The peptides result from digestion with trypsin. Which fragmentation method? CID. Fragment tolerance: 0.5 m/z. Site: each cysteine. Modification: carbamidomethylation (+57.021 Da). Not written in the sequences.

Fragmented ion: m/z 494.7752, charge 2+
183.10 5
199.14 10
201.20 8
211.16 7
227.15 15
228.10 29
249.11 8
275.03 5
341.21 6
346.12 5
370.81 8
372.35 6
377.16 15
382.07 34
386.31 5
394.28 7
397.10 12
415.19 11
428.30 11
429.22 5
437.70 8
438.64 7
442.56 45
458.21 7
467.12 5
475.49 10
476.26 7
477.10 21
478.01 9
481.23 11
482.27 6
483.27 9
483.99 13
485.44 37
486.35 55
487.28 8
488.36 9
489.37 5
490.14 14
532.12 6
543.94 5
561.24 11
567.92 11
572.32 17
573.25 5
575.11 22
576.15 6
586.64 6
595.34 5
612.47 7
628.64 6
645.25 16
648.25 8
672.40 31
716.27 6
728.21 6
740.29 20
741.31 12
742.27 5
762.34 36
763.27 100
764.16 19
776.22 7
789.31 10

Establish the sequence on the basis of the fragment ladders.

Neutral precursor mass: 987.536 Da, from m/z 494.7752 at charge 2+.

y ladder, read from the C-terminal end, beginning with water plus a proton (19.018):
y? 377.16: +358.14 = a gap, not read here
y? 490.14: +112.98 = L/I
y? 561.24: +71.10 = A
y? 648.25: +87.01 = S
y? 762.34: +114.09 = N
The last y ion falls 226.20 short of MH+, which corresponds to a gap consistent with E + P, or L/I + L/I

b fragments, read from the N-terminus, starting with one proton (1.007):
b2 227.15: +226.14 = a gap consistent with E + P, or L/I + L/I
b3 341.21: +114.06 = N
b4 428.30: +87.09 = S
b6 612.47: +184.17 = a gap consistent with A + L/I, or P + S
The gap from the last b ion to the whole peptide (MH+, less water) is 358.06, which corresponds to a gap, not read here

Partial sequence: [gap 226.14]NSAL[gap 358.14]. Read L as L or I.

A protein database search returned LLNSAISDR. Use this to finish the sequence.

Gap 226.14 -> LL (226.168)
Gap 358.14 -> SDR (358.160)
The whole peptide comes to 987.535 Da, against 987.536 measured.

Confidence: 99%
What each peak is: precursor-H2O 2+ 485.44, y7 762.34, y7 2+ 382.07, b2 227.15, y3 377.16, y4 490.14, b4 428.30, b5-H2O 481.23, y5 561.24, a2 199.14, y6 648.25, b6 612.47, b3 341.21, b6-NH3 595.34